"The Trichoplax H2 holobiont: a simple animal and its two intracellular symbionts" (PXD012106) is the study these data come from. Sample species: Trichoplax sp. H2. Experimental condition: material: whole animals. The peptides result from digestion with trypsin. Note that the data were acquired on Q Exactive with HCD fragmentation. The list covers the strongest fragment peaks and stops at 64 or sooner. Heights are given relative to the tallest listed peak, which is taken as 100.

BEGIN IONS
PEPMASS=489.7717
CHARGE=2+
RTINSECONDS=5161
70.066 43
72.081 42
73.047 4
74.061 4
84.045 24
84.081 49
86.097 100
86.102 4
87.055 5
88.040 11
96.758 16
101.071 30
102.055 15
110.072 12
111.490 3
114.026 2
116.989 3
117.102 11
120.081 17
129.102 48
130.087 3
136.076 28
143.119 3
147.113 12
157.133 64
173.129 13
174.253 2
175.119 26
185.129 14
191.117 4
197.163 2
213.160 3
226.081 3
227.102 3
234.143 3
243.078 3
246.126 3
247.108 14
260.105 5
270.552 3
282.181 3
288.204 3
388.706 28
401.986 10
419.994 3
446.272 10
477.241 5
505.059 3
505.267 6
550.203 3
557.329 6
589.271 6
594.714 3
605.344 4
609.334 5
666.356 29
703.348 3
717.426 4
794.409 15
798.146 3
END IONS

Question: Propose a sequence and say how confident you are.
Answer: AIQGYGTIR
Estimated confidence: high, 99%

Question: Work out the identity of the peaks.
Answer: y1 +R = 175.119, y2 +I = 288.204, y4 +GT = 446.272, y5 +Y = 609.334, y6 +G = 666.356, y7 +Q = 794.409, b2 +AI = 185.129, y7-H2O++ = 388.706, a2 = 157.133, Imm-T = 74.061, Imm-Q-NH3 = 84.045, Imm-L/I = 86.097, Imm-Q = 101.071, Imm-Y = 136.076